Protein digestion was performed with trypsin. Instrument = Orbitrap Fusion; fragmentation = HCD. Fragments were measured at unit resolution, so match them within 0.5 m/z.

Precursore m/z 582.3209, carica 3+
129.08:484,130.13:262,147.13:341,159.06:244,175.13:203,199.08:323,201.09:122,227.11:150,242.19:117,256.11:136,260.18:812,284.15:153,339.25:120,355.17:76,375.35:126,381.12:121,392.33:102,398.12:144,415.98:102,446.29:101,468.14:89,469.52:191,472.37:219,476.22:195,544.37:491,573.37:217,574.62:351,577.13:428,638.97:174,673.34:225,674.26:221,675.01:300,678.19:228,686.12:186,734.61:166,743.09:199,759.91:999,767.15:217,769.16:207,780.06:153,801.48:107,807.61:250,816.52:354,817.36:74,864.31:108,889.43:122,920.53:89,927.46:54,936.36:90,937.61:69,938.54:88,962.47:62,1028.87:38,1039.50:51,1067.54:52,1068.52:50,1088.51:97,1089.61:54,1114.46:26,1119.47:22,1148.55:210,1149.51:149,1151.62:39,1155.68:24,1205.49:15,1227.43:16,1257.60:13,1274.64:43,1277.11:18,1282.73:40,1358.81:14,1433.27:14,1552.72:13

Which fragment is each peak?
147.13 y1
260.18 y2
375.35 y3
446.29 y4
673.34 y6
801.48 y7
938.54 y8
1148.55 y10
638.97 y11++
544.37 y14+++
398.12 b3
686.12 b12++
129.08 y1-H2O
242.19 y2-H2O
392.33 y7-H2O++
920.53 y8-H2O
381.12 b3-NH3
927.46 b8-NH3
1282.73 b11-NH3
734.61 b13-H2O++
574.62 y10++ or y5
159.06 immonium W
1149.51 y10 iso1

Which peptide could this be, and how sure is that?
NPWAKPLHQVQADLK
Probability: 0.99